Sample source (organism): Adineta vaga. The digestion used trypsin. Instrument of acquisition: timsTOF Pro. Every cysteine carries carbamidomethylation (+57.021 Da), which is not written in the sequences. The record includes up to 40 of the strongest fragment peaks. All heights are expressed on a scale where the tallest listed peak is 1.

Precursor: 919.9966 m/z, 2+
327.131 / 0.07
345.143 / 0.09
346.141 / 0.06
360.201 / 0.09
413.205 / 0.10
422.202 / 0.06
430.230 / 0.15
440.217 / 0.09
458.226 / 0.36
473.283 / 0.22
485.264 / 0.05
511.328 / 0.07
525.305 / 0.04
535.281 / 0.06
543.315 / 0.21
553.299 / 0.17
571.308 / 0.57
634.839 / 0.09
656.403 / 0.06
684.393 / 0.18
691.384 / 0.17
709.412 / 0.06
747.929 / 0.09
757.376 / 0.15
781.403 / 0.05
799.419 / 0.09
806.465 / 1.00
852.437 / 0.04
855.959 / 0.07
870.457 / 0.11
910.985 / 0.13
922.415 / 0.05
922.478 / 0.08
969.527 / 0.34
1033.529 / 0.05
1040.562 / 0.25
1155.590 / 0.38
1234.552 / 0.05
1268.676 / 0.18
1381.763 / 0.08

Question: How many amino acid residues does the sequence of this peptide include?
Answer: It contains 17 residues.

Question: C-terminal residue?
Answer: Residue: arginine (R).

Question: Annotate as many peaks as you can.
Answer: 360.201 -> y3+ | 473.283 -> y4+ | 709.412 -> y6+ | 806.465 -> y7+ | 969.527 -> y8+ | 485.264 -> y8++ | 1040.562 -> y9+ | 1155.590 -> y10+ | 1268.676 -> y11+ | 634.839 -> y11++ | 1381.763 -> y12+ | 691.384 -> y12++ | 747.929 -> y13++ | 855.959 -> y15++ | 345.143 -> b4+ | 458.226 -> b5+ | 571.308 -> b6+ | 684.393 -> b7+ | 799.419 -> b8+ | 870.457 -> b9+ | 1033.529 -> b10+ | 327.131 -> b4-H2O+ | 440.217 -> b5-H2O+ | 553.299 -> b6-H2O+ | 781.403 -> b8-H2O+ | 852.437 -> b9-H2O+ | 430.230 -> a5+ | 543.315 -> a6+ | 910.985 -> p-H2O++

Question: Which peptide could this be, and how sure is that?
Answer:
- GATDLLIDAYPHVINAR | 99%